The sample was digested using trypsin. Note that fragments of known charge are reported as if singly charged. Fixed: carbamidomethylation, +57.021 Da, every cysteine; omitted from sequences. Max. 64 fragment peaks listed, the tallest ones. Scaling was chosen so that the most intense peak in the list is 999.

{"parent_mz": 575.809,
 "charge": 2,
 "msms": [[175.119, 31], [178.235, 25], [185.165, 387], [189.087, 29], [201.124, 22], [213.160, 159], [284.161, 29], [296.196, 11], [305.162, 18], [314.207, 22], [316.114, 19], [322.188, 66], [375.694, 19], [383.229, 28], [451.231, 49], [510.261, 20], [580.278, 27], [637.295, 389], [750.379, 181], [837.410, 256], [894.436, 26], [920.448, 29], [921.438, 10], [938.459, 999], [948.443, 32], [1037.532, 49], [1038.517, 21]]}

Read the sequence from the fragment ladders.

The precursor sits at m/z 575.809 with charge 2+, so the neutral mass is 1149.603 Da.

The y ladder begins at 19.018 (water plus a proton) and is read from the C-terminus:
y1 175.119: +156.101 = R
y2 322.188: +147.069 = F
y3 451.231: +129.043 = E
y4 580.278: +129.047 = E
y5 637.295: +57.017 = G
y6 750.379: +113.084 = L/I
y7 837.410: +87.031 = S
y8 938.459: +101.049 = T
y9 1037.532: +99.073 = V
What is left from the last y ion to MH+: 113.08 = L/I

b ions in order from the N-terminus, measured from a proton (1.007):
b2 213.160: +212.153 = a gap, perhaps L/I + V
b3 314.207: +101.047 = T

The peptide comes out as LVTSLGEEFR, calculated mass 1149.603 Da. These steps cannot tell L from I.

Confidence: 0.99
Identified fragments:
- 175.119: y1
- 322.188: y2
- 451.231: y3
- 580.278: y4
- 637.295: y5
- 750.379: y6
- 375.694: y6(2+)
- 837.410: y7
- 938.459: y8
- 1037.532: y9
- 213.160: b2
- 314.207: b3
- 305.162: y2-17
- 920.448: y8-18
- 921.438: y8-17
- 510.261: y9-18(2+)
- 296.196: b3-18
- 383.229: b4-18
- 185.165: a2
- 189.087: int(TS)
- 201.124: int(VT)
- 316.114: int(GEE)